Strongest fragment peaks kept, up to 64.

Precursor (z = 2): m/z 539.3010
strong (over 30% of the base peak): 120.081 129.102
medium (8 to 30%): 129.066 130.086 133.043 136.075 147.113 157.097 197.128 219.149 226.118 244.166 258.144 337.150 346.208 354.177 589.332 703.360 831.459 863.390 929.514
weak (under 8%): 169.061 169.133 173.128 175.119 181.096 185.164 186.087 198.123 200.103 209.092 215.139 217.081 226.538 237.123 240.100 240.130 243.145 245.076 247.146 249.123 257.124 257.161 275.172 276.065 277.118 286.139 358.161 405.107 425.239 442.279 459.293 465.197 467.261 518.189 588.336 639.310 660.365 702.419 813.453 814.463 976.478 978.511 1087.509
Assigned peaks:
Imm-F	120.08
y1-H2O	129.10
y1-NH3	130.09
y1	147.11
a2	219.15
b2	247.15
y5	589.33
y6	702.42
y7-H2O	813.45
y7	831.46
y8	978.51
Putative peptide: VFELTNNLK
Estimated confidence: 99%
Competing matches: none close
Mods: none
Precursor mass error: +0.8 ppm
Cleavages seen: 5 of 8
Protein: glycerate 2-kinase (Ferpe_1487, H9UDG3)
Location: 113-121
Neutral mass: 1076.587 Da
Residues the ladder does not order: T5-L8

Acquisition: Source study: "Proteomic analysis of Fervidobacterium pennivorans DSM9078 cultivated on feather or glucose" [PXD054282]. The sample derives from Fervidobacterium pennivorans DSM 9078. Conditions of this sample: strain: DSM 9078; genome: CP003260. Digested with trypsin. The experiment used Orbitrap Exploris 480 as its mass spectrometer.